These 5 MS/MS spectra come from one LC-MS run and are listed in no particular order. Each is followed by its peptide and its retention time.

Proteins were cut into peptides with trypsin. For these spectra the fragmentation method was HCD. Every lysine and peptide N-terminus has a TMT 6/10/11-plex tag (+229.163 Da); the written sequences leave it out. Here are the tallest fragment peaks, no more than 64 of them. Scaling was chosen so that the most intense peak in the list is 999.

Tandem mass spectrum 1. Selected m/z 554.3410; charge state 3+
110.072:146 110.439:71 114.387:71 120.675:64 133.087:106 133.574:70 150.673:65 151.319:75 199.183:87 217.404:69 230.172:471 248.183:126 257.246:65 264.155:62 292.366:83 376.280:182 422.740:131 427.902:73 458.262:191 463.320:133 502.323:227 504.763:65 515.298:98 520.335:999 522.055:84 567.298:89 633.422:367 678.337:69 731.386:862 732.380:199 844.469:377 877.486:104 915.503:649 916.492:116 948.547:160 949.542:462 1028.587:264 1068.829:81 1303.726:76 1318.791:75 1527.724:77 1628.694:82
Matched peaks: y(1) +K at 376.280, y(2) +S at 463.320, y(3) +G at 520.335, y(4) +I at 633.422, b(3) +GVE at 515.298, b(5) +TD at 731.386, b(6) +L at 844.469, b(7) +A at 915.503, b(8) +L at 1028.587, y(3)-H2O at 502.323, tag ion at 230.172
First choice: GVETDLALIGSK
Confidence in the match: 99%
Eluted at 37.3 min

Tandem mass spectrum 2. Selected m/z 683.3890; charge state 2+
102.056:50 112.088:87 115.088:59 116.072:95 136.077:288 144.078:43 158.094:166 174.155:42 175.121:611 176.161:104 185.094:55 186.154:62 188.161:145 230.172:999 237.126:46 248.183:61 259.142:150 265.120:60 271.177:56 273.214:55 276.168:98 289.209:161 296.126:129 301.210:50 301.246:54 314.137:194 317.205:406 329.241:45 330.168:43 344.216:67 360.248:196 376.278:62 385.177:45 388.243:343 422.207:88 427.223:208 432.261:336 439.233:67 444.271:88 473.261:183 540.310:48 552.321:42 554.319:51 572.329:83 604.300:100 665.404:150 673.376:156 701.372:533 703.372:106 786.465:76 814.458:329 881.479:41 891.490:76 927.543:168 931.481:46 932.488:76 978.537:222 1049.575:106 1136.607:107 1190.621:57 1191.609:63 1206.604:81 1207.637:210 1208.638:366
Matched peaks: y(1) +R at 175.121, y(2) +T at 276.168, y(3) +Y at 439.233, y(4) +L at 552.321, y(5) +L at 665.404, y(7) +SE at 881.479, y(8) +P at 978.537, y(9) +A at 1049.575, b(1) +S at 317.205, b(2) +A at 388.243, b(4) +PS at 572.329, b(5) +E at 701.372, b(6) +L at 814.458, b(7) +L at 927.543, y(1)-NH3 at 158.094, y(2)-NH3 at 259.142, y(3)-NH3 at 422.207, b(4)-H2O at 554.319, a(1) at 289.209, a(2) at 360.248, a(5) at 673.376, a(6) at 786.465, internal-PS at 185.094, internal-YT-CO at 237.126, internal-YT at 265.120, internal-PSE-H2O at 296.126, internal-PSE at 314.137, internal-SEL at 330.168, internal-APSE at 385.177, internal-PSEL at 427.223, internal-PSELL at 540.310, E immonium at 102.056, R-NH3 immonium at 112.088, Y immonium at 136.077, tag ion at 230.172
First choice: SAPSELLYTR
Confidence in the match: 99%
Further peaks fit a co-eluting peptide: AGDMVIDGSIR (2+), giving y(4) at 432.261, b(3) at 473.261, b(4) at 604.300, b(5) at 703.372, b(7) at 931.481
Eluted at 31.7 min

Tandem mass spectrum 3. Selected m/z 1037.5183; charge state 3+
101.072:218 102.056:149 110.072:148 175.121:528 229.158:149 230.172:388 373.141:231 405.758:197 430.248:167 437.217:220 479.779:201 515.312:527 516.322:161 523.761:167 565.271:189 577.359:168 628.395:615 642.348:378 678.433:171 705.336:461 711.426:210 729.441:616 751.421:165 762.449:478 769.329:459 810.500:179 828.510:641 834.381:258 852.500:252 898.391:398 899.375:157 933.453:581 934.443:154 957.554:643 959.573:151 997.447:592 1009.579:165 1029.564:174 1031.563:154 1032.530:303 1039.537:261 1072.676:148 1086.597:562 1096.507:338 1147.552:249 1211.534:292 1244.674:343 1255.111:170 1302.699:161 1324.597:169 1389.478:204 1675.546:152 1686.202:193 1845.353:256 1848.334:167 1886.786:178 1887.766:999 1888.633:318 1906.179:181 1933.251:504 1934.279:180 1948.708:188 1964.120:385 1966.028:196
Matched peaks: y(1) +R at 175.121, y(3) +FD at 437.217, y(4) +Q at 565.271, y(6) +GM[+15.9949] at 769.329, y(7) +E at 898.391, y(8) +V at 997.447, y(9) +V at 1096.507, y(10) +D at 1211.534, y(11) +L at 1324.597, b(3) +EGV at 515.312, b(4) +I at 628.395, b(5) +T at 729.441, b(6) +V at 828.510, b(7) +E at 957.554, b(8) +E at 1086.597, b(10) +GT at 1244.674, y(6)-CH4SO at 705.336, y(7)-CH4SO at 834.381, y(8)-CH4SO at 933.453, y(10)-CH4SO at 1147.552, b(5)-H2O at 711.426, b(6)-H2O at 810.500, internal-QDE at 373.141, Q immonium at 101.072, E immonium at 102.056, tag ion at 230.172
First choice: EGVITVEEGTGLQDELDVVEGM[+15.9949]QFDR
Confidence in the match: 99%
Eluted at 41.0 min

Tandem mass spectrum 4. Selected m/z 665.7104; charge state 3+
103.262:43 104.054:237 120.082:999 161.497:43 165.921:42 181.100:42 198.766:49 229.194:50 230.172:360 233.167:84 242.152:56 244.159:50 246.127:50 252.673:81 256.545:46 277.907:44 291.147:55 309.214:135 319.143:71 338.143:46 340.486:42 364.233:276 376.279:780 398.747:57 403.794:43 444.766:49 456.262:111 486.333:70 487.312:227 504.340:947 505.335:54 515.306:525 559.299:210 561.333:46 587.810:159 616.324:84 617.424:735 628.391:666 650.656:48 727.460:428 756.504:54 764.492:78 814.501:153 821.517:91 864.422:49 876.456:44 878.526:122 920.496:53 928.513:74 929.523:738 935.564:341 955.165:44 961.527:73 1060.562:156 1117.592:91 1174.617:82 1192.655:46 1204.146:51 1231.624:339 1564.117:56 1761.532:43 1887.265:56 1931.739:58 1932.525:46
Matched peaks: y(1) +K at 376.279, y(2) +Q at 504.340, y(2)²⁺ at 252.673, y(3) +L at 617.424, y(3)²⁺ at 309.214, y(4) +F at 764.492, y(5) +G at 821.517, y(6) +G at 878.526, y(7) +G at 935.564, b(3) +GID at 515.306, b(4) +I at 628.391, b(5) +V at 727.460, b(6) +S at 814.501, b(7) +D at 929.523, b(8) +M at 1060.562, b(9) +G at 1117.592, b(10) +G at 1174.617, b(11) +G at 1231.624, y(2)-NH3²⁺ at 244.159, a(3) at 487.312, internal-LQ at 242.152, internal-GGGF at 319.143, M immonium at 104.054, F immonium at 120.082, tag ion at 230.172
First choice: GIDIVSDMGGGFLQK
Confidence in the match: 99%
Eluted at 41.4 min

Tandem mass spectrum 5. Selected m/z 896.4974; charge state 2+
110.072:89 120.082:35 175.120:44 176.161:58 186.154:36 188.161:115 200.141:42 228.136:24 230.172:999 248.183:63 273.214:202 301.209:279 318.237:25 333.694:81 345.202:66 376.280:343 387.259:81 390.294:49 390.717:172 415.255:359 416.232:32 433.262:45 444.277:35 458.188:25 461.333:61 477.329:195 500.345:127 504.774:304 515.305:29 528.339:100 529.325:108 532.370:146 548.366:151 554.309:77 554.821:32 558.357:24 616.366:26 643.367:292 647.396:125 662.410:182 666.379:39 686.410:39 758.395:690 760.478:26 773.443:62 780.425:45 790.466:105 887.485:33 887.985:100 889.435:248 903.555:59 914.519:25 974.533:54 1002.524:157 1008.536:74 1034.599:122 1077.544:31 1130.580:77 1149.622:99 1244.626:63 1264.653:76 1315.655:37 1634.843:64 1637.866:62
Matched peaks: y(1) +K at 376.280, y(2) +T at 477.329, y(3) +A at 548.366, y(4) +N at 662.410, y(5) +Q at 790.466, y(6) +L at 903.555, y(7) +M at 1034.599, y(8) +D at 1149.622, y(9) +D at 1264.653, b(1) +A at 301.209, b(2) +N at 415.255, b(3) +I at 528.339, b(4) +D at 643.367, b(5) +D at 758.395, b(6) +M at 889.435, b(7) +L at 1002.524, b(8) +Q at 1130.580, b(9) +N at 1244.626, b(10) +A at 1315.655, y(5)-NH3 at 773.443, a(1) at 273.214, a(2) at 387.259, a(3) at 500.345, a(7) at 974.533, precursor-H2O²⁺ at 887.485, precursor-NH3²⁺ at 887.985, internal-NI-CO at 200.141, internal-NI at 228.136, tag ion at 230.172
First choice: ANIDDMLQNATK
Confidence in the match: 99%
Eluted at 36.2 min